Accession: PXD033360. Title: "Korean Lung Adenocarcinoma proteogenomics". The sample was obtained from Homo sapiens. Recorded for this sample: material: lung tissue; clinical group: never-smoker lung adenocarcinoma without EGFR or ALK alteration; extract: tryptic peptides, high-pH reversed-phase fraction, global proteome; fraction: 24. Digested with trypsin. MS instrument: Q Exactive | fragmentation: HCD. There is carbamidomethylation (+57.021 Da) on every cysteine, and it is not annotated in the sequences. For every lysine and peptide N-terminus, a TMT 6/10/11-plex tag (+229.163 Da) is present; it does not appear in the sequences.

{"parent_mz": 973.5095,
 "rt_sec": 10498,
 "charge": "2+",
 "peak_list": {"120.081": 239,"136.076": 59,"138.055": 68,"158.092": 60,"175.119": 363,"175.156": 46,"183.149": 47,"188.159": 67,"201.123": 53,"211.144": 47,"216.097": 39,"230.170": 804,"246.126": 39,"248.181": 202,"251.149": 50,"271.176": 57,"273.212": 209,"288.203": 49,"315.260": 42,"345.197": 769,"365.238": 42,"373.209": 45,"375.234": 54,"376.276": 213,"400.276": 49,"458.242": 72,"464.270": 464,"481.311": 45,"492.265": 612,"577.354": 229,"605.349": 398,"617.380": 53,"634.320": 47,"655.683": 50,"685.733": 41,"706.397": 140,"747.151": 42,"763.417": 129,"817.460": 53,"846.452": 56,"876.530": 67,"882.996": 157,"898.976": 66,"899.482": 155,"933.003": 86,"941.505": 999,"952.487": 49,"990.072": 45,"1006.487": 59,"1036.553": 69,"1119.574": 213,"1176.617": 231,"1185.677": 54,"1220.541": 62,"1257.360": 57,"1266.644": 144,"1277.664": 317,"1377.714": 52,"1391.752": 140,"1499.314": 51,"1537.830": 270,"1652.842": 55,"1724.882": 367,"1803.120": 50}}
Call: DFLTGM[Oxidation]CLFLQSLR
Confidence: 0.99
Modifications: oxidation on M6; Calculated mass: 1945.0004 Da; Error: +2.1 ppm; Matched intensity: 65%; Bonds covered: 10 of 13; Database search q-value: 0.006; From protein: Mannose-1-phosphate guanylyltransferase catalytic subunit beta (GMPPB, Q9Y5P6); Position in protein: 224-237; Organism: Homo sapiens; Stretches of unproven order: L8-Q11
Peaks accounted for: y1 +R = 175.119 | y2 +L = 288.203 | y3 +S = 375.234 | y7 = 876.530 | y8 +C = 1036.553 | b1 +D = 345.197 | b2 +F = 492.265 | b3 +L = 605.349 | b4 +T = 706.397 | b5 +G = 763.417 | y1-NH3 = 158.092 | y2-NH3 = 271.176 | y10-CH4SO = 1176.617 | y11-CH4SO = 1277.664 | b6-CH4SO = 846.452 | b7-CH4SO = 1006.487 | b8-CH4SO = 1119.574 | b9-CH4SO = 1266.644 | a2 = 464.270 | a3 = 577.354 | p-CH4SO 2+ = 941.505 | Imm-F = 120.081 | cleaved tag = 230.170